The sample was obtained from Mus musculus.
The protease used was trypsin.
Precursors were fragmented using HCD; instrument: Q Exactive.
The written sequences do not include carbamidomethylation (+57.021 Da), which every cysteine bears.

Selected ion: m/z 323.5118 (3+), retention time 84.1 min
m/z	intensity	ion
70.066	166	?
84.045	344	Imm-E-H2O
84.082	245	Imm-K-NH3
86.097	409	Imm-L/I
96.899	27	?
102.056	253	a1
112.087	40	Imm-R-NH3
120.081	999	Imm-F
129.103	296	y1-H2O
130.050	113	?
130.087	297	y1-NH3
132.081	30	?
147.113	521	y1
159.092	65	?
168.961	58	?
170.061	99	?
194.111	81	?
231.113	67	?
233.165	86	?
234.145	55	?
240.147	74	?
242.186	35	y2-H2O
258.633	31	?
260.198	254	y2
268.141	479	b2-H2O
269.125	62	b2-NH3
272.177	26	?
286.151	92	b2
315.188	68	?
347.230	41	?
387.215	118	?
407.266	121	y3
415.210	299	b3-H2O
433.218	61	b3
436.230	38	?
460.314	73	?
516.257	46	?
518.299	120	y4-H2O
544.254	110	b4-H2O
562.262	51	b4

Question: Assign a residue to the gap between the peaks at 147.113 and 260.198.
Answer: The distance between the peaks is 113.085, which fits the residue mass of leucine or isoleucine (L/I), 113.084.

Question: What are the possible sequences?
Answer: ERFEFLK - confident, 99%

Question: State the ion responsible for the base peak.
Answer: m/z: 120.081 | Ion: Imm-F | Description: the immonium ion of phenylalanine